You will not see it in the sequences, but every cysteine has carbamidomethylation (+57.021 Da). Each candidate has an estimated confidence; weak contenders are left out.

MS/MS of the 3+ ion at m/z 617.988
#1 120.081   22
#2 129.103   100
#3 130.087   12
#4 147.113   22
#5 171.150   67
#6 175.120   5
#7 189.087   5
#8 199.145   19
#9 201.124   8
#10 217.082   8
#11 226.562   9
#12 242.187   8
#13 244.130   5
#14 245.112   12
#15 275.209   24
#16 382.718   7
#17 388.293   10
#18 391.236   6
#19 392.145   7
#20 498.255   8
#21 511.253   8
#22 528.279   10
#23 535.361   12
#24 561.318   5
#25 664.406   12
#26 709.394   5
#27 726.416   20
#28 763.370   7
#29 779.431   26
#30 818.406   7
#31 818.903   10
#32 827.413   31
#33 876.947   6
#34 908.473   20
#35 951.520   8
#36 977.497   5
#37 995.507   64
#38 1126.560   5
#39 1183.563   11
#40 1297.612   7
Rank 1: VVKDLNGMSEDEFLKK (99%)
Calculated monoisotopic mass: 1850.9448 Da | Backbone bonds with an ion: 14 of 15 | Organism: Fervidobacterium pennivorans
Assignments:
#1 120.081   22 immonium F
#2 129.103   100 y1-H2O
#3 130.087   12 y1-NH3
#4 147.113   22 y1
#5 171.150   67 a2
#6 175.120   5 n/a
#7 189.087   5 internal SE-CO
#8 199.145   19 b2
#9 201.124   8 n/a
#10 217.082   8 internal SE
#11 226.562   9 n/a
#12 242.187   8 internal LK
#13 244.130   5 internal KD
#14 245.112   12 n/a
#15 275.209   24 y2
#16 382.718   7 n/a
#17 388.293   10 y3
#18 391.236   6 n/a
#19 392.145   7 internal DEF
#20 498.255   8 y8²⁺
#21 511.253   8 n/a
#22 528.279   10 n/a
#23 535.361   12 y4
#24 561.318   5 n/a
#25 664.406   12 y5
#26 709.394   5 b7-NH3
#27 726.416   20 b7
#28 763.370   7 y13²⁺
#29 779.431   26 y6
#30 818.406   7 y14-H2O²⁺
#31 818.903   10 y14-NH3²⁺
#32 827.413   31 y14²⁺
#33 876.947   6 y15²⁺
#34 908.473   20 y7
#35 951.520   8 n/a
#36 977.497   5 y8-H2O
#37 995.507   64 y8
#38 1126.560   5 n/a
#39 1183.563   11 y10
#40 1297.612   7 y11

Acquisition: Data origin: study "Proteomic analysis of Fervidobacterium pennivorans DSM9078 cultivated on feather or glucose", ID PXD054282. Taxonomy: Fervidobacterium pennivorans DSM 9078. Proteins were digested with trypsin. Source instrument: Orbitrap Exploris 480.